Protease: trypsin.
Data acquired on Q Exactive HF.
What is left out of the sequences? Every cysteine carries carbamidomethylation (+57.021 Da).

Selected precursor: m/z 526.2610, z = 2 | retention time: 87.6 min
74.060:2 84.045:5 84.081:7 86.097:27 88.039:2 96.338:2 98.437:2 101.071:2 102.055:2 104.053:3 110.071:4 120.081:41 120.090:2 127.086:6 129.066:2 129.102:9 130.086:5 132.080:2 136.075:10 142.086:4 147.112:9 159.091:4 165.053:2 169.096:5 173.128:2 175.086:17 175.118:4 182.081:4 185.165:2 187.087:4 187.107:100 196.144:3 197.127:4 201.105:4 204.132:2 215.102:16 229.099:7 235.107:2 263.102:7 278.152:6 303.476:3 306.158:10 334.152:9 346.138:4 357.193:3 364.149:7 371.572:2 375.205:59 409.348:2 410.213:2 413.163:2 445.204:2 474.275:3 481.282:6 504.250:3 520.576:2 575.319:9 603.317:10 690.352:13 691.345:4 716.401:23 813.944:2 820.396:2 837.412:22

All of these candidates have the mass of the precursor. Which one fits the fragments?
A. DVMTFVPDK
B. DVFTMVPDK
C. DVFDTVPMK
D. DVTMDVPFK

Answer: C, DVFDTVPMK.

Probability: 0.99
Peaks accounted for: [(74.06, "immonium T"), (84.08, "immonium K-NH3"), (88.04, "a1"), (104.05, "immonium M"), (120.08, "immonium F"), (129.10, "y1-H2O"), (130.09, "y1-NH3"), (147.11, "y1"), (187.11, "a2"), (197.13, "internal-VP"), (201.11, "internal-PM-CO"), (215.10, "b2"), (229.10, "internal-PM"), (235.11, "internal-FD-CO"), (263.10, "internal-FD"), (278.15, "y2"), (346.14, "internal-FDT-H2O"), (357.19, "y3-H2O"), (364.15, "internal-FDT"), (375.21, "y3"), (474.28, "y4"), (575.32, "y5"), (690.35, "y6"), (820.40, "y7-NH3"), (837.41, "y7")]